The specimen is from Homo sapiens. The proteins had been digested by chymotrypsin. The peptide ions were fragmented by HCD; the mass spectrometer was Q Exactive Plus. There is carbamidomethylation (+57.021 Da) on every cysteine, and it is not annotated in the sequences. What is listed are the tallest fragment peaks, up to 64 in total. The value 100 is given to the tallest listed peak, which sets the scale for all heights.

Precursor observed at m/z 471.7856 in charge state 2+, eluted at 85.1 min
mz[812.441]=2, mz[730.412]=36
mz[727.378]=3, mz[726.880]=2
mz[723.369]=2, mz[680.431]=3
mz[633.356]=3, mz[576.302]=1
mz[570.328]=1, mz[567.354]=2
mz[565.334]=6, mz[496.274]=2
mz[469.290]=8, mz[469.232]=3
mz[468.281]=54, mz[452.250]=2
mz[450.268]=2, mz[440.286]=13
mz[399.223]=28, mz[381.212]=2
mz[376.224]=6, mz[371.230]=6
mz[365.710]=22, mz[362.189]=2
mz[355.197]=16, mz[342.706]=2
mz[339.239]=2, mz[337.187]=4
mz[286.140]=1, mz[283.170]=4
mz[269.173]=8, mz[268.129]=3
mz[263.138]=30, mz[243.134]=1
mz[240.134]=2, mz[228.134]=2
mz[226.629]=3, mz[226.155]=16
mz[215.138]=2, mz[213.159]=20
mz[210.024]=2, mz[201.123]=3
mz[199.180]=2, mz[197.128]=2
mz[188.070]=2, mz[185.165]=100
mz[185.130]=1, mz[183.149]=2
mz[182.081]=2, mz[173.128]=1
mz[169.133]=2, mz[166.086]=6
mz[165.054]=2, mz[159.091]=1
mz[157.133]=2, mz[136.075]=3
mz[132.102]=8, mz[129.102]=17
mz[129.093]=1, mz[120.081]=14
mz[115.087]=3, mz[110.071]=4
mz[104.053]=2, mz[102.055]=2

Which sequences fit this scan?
{"VIPKELPF": 0.98}

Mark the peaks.
mz,ion
185.165,a2
468.281,int(IPKE)
730.412,y6
263.138,y2
365.710,y6++
213.159,b2
355.197,int(PKE)
226.155,int(PK)
120.081,imm(F)
166.086,y1
565.334,int(PKELP)
371.230,int(KEL)
376.224,y3
337.187,int(PKE-H2O)
633.356,y5
680.431,b6
339.239,int(IPK)
102.055,imm(E)
215.138,int(EL-CO)
567.354,b5
243.134,int(EL)